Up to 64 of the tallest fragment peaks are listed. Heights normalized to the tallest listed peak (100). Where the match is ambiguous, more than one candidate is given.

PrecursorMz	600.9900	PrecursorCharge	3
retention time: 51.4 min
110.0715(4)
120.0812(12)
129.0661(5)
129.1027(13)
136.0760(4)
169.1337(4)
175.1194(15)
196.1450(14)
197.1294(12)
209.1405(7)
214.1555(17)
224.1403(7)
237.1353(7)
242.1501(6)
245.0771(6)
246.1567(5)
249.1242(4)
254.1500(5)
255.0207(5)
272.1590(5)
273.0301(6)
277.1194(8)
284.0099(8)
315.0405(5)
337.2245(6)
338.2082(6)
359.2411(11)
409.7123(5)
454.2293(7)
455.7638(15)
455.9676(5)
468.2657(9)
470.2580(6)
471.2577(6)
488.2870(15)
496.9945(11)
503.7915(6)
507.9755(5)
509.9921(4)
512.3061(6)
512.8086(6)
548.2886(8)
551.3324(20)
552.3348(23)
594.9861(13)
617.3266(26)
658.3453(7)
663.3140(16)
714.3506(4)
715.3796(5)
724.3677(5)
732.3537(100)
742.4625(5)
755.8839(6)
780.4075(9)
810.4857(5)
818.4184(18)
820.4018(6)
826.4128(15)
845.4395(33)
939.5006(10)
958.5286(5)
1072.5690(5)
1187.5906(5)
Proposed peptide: QILMKDNLIDEELAR 0.99
Modifications: none | Monoisotopic mass: 1799.9451 Da | Cleavages seen: 12 of 14 | Species: Homo sapiens | Observed mass: 1799.948 Da | Stretches of unproven order: Q1-I2, L3-M4
Fragment matches:
175.12  y1
214.16  a2
224.14  b2-H2O
242.15  b2
245.08  int(DE)
246.16  y2
337.22  b3-H2O
338.21  b3-NH3
359.24  y3
468.27  b4-H2O
470.26  b8-NH3++
471.26  y4-NH3
488.29  y4
594.99  parent-H2O+++
617.33  y5
658.35  y11++
714.35  y6-H2O
732.35  y6
780.41  y13++
826.41  b7-NH3
845.44  y7
939.50  b8-NH3
958.53  y8
1072.57  y9
1187.59  y10

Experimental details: Material from Homo sapiens was analysed. Peptides were produced with trypsin as the protease. Ions fragmented via HCD.